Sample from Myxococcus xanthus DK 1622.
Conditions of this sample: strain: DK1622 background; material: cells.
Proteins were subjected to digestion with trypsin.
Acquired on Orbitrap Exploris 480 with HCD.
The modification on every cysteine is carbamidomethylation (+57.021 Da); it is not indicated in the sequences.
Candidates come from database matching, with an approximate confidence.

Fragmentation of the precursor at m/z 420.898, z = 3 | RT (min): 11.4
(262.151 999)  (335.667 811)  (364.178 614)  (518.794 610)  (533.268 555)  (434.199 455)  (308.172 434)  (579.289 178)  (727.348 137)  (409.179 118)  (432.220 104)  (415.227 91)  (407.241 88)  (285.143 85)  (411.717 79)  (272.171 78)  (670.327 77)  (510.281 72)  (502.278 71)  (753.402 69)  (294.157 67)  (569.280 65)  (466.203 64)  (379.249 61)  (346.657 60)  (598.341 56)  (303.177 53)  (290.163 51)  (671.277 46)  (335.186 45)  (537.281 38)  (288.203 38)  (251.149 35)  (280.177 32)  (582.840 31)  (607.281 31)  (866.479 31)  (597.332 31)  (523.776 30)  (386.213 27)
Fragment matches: 285.143 y5(2+); 290.163 b5(2+); 303.177 y3; 335.186 y9(3+); 415.227 parent-NH3(3+); 432.220 y4; 502.278 y9(2+); 569.280 y5; 753.402 y7; 866.479 y8
Candidates, best first:
1. KEHIAIHEAGR (probable)
PTMs: none; Molecular formula: C54H89N19O16; Matched intensity: 10%; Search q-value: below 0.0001; Species: Myxococcus xanthus; Observed mass: 1259.672 Da; Residues the ladder does not order: K1-E2, A9-R11